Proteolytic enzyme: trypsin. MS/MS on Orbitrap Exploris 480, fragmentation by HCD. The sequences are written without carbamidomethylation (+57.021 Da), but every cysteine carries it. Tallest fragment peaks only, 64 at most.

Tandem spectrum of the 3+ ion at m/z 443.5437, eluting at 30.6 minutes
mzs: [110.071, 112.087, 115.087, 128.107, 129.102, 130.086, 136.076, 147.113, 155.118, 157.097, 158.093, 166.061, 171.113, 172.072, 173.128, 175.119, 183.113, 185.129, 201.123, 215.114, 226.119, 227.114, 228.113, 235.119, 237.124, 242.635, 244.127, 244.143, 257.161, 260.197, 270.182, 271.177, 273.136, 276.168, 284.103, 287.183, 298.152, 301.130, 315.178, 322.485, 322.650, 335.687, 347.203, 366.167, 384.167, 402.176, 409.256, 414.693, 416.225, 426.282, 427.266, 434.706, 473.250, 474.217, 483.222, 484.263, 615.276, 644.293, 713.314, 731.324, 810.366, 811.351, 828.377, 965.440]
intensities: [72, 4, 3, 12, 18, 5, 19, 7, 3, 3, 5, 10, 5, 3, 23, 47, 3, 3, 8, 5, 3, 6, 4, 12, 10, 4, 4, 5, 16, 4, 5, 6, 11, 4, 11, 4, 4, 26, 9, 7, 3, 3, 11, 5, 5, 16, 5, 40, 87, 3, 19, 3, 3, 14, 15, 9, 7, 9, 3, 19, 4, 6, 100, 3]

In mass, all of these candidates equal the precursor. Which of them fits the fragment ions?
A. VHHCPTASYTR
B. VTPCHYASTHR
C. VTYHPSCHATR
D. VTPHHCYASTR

Answer: C

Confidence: 0.99
Fragment annotation:
  110.071 immonium H
  112.087 immonium R-17
  136.076 immonium Y
  158.093 y1-17
  173.128 a2
  175.119 y1
  183.113 b2-18
  201.123 b2
  235.119 internal HP
  242.635 y4^2
  273.136 internal YH-28
  276.168 y2
  301.130 internal YH
  322.485 y8^3
  322.650 y5^2
  347.203 y3
  366.167 y6^2
  384.167 internal TYH-18
  402.176 internal TYH
  414.693 y7^2
  474.217 y8-18^2
  483.222 y8^2
  484.263 y4
  615.276 y10^2
  644.293 y5
  713.314 y6-18
  731.324 y6
  810.366 y7-18
  811.351 y7-17
  828.377 y7
  965.440 y8